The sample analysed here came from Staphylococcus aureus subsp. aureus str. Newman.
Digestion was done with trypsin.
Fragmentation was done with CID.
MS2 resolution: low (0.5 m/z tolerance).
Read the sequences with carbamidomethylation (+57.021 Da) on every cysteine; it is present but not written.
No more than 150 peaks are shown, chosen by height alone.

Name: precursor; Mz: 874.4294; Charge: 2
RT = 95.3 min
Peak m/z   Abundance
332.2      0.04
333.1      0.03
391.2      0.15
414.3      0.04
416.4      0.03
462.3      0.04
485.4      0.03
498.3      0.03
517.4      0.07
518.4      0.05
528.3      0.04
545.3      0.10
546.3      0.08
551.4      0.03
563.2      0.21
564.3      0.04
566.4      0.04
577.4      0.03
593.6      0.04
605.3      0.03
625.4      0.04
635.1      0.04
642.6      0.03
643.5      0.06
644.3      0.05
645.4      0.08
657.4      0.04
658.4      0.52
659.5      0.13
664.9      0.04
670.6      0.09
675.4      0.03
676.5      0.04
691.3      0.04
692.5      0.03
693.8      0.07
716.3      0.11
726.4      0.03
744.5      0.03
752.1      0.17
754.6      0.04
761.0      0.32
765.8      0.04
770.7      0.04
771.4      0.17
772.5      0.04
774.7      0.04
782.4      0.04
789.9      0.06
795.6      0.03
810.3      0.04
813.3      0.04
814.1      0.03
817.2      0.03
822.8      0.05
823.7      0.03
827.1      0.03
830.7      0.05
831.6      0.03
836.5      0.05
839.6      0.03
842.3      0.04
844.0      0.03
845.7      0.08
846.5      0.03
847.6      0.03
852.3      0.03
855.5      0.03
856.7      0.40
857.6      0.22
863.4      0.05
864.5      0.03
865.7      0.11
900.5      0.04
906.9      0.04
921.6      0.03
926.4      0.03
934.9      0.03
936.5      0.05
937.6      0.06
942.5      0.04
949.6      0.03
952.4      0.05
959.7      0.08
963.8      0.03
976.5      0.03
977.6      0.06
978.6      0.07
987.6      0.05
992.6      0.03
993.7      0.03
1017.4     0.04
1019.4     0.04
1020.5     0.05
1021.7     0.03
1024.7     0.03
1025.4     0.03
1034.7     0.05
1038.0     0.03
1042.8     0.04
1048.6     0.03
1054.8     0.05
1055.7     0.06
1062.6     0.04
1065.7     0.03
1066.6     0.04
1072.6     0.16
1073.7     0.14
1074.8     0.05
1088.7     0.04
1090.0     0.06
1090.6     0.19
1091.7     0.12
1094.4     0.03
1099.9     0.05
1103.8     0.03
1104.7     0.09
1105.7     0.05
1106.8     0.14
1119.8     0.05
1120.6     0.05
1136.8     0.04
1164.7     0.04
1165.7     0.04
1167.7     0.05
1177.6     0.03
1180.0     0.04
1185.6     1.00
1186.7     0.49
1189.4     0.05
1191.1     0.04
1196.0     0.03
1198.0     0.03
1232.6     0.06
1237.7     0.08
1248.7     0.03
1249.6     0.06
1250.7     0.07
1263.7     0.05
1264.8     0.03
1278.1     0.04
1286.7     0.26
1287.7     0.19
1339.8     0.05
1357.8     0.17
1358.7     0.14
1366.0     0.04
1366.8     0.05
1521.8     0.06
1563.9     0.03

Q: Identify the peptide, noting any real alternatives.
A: NLYATPTSELPFDNR[+10.0083] (prob. 0.99)

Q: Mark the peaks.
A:
- b3+, 391.2
- y3+, 414.3
- b4+, 462.3
- b5-H2O+, 545.3
- b5+, 563.2
- b5+ 13C, 564.3
- b6-NH3+, 643.5
- y5+, 658.4
- y5+ 13C, 659.5
- y12-H2O++, 670.6
- y13-H2O++, 752.1
- y13++, 761.0
- y6+, 771.4
- y6+ 13C, 772.5
- precursor-H2O++, 865.7
- y7+, 900.5
- b10-H2O+, 1072.6
- b10+, 1090.6
- b10+ 13C, 1091.7
- y10+, 1185.6
- y10+ 13C, 1186.7
- y11+, 1286.7
- y11+ 13C, 1287.7
- y12+, 1357.8
- y12+ 13C, 1358.7

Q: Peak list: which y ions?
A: y3, y5, y6, y7, y10, y11, y12 and y13.

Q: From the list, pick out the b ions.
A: b3, b4, b5 and b10.

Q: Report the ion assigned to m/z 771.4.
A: It is y6+ at m/z 771.4: the last 6 residues (LPFDNR), charge 1+.

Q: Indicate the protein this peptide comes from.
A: Metallo-beta-lactamase superfamily protein (NWMN_2512, A0A0H3KAL6), residues 22 to 36.